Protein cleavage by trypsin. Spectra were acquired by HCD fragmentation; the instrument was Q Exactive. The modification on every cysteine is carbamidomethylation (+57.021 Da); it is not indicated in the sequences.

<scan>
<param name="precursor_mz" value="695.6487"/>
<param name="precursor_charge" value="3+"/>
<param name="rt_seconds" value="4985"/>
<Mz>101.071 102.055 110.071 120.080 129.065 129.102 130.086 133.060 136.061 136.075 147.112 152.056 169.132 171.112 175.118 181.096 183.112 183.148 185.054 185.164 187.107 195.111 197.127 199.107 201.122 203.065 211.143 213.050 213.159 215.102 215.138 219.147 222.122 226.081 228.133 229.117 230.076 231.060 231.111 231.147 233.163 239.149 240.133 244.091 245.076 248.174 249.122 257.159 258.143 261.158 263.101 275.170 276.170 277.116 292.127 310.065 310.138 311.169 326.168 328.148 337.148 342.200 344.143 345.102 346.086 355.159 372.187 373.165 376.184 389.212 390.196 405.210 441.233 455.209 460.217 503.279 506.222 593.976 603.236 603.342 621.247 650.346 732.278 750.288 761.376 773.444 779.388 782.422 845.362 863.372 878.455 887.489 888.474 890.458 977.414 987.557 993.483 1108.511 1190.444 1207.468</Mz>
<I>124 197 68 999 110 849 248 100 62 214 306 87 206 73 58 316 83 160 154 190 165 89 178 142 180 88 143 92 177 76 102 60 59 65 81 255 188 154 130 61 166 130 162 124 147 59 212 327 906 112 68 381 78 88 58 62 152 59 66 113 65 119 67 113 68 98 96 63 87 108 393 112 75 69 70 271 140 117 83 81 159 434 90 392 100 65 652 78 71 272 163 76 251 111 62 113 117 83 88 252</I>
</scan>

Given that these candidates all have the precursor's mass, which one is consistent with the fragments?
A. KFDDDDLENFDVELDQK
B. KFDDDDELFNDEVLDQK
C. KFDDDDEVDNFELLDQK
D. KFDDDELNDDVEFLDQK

Candidate D. Matching b and y ions: 8 for A, 7 for B, 7 for C and 16 for D.

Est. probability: 99%
Explained peaks: 101.071 Q immonium; 102.055 E immonium; 120.080 F immonium; 129.102 y1-18; 130.086 y1-17; 147.112 y1; 187.107 internal DV-28; 201.122 internal VE-28; 203.065 internal DD-28; 215.102 internal DV; 228.133 internal LN; 229.117 internal VE; 230.076 internal ND; 231.060 internal DD; 233.163 internal FL-28; 244.091 internal DQ; 245.076 internal DE; 248.174 a2; 249.122 internal EF-28; 257.159 y2-18; 258.143 y2-17; 261.158 internal FL; 263.101 internal FD; 275.170 y2; 276.170 b2; 277.116 internal EF; 344.143 internal DVE; 345.102 internal NDD; 346.086 internal DDD; 372.187 y3-18; 373.165 y3-17; 376.184 internal VEF; 390.196 y3; 503.279 y4; 506.222 b4; 603.236 b5-18; 621.247 b5; 650.346 y5; 732.278 b6-18; 750.288 b6; 761.376 y6-18; 779.388 y6; 845.362 b7-18; 863.372 b7; 878.455 y7; 977.414 b8; 993.483 y8; 1108.511 y9; 1190.444 b10-17; 1207.468 b10